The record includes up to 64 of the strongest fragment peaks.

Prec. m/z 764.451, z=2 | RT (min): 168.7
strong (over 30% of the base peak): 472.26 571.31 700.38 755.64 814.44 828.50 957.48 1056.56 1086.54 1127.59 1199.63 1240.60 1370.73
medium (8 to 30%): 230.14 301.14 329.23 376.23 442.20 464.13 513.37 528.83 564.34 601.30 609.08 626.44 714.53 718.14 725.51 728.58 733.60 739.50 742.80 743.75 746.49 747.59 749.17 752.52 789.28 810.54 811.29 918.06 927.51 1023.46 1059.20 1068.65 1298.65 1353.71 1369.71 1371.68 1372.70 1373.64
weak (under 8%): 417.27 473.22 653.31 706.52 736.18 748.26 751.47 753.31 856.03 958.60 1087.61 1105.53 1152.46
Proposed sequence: (+229.16)-VLEENLEAIIR
Confidence in the match: 0.99
Chemical formula: C65[13C]4H119N16[15N]O21; Calculated mass: 1526.8871 Da; Explained intensity: 58%; Bonds covered: 10 of 10; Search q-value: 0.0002; Taxon: Homo sapiens; Precursor neutral mass: 1526.887 Da
Peak labels: {"1199.63": "y10", "1056.56": "b7", "957.48": "y8", "472.26": "y4", "1086.54": "y9", "755.64": "precursor-H2O^2", "1127.59": "b8", "1240.60": "b9", "571.31": "b3", "700.38": "b4", "814.44": "b5", "828.50": "y7", "329.23": "b1", "442.20": "b2", "927.51": "b6", "1353.71": "b10", "301.14": "a1 or y5^2", "714.53": "y6", "810.54": "y7-H2O", "601.30": "y5", "958.60": "y8 M+1", "473.22": "y4 M+1", "1087.61": "y9 M+1"}

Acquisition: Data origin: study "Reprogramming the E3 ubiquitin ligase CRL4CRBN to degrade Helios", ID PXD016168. Species: Homo sapiens. Sample conditions: run type: fraction series; strain: Jurkat; material: cells; health: T-cell acute lymphoblastic leukemia cell line; time: 4 hours; tmt channels: vehicle (DMSO) x3, ALV1 1 µM, ALV2 1 µM; fraction: 4. The peptides result from digestion with trypsin. These are CID spectra acquired on Orbitrap Fusion Lumos. The fragment scans are low resolution (about ±0.5 m/z).